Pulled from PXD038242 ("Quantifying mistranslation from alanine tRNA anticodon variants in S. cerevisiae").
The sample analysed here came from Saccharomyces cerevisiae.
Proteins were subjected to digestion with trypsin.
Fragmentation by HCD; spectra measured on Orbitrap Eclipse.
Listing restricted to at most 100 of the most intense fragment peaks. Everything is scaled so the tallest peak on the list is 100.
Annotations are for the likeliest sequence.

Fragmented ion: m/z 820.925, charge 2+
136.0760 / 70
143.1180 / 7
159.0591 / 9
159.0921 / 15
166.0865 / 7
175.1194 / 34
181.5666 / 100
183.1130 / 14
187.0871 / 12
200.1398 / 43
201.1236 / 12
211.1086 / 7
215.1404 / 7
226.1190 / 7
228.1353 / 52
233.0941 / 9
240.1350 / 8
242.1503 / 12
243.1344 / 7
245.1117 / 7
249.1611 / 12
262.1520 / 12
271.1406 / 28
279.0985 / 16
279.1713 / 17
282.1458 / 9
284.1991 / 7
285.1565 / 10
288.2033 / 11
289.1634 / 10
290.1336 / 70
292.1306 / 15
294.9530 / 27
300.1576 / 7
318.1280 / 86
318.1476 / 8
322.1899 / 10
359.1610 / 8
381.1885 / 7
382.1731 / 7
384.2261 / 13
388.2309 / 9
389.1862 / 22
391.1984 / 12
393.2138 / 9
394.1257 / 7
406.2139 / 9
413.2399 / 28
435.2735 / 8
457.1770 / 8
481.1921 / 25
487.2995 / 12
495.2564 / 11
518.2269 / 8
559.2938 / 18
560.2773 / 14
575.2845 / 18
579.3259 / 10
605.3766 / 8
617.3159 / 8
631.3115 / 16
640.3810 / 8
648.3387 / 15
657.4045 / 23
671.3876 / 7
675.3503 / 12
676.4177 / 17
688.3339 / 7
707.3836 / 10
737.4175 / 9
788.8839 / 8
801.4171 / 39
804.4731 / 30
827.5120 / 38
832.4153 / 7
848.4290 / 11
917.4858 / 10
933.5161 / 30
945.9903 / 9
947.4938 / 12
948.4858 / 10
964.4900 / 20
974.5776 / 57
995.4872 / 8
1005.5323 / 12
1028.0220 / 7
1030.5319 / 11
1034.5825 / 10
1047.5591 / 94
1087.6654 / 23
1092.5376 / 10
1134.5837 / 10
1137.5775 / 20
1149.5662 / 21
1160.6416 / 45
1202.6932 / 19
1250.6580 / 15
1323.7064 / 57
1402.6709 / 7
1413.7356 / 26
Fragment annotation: 175.1194 (y1), 322.1899 (y2), 435.2735 (y3), 605.3766 (y4), 676.4177 (y5), 804.4731 (y6), 933.5161 (y7), 1047.5591 (y8), 1160.6416 (y9), 1323.7064 (y10), 318.1280 (b2), 481.1921 (b3), 1030.5319 (y8-NH3), 290.1336 (a2), 391.1984 (int(YIN)), 136.0760 (Y immonium), 143.1180 (K(ac) immonium), 159.0921 (W immonium)
Ranked matches:
  MWYINEQAK(ac)LFR (0.90)
Mods: acetylation on K9
Source protein: U3 small nucleolar RNA-associated protein 25 (UTP25, P40498)
Measured neutral mass: 1639.835 Da
Order not shown by the fragments: M1-W2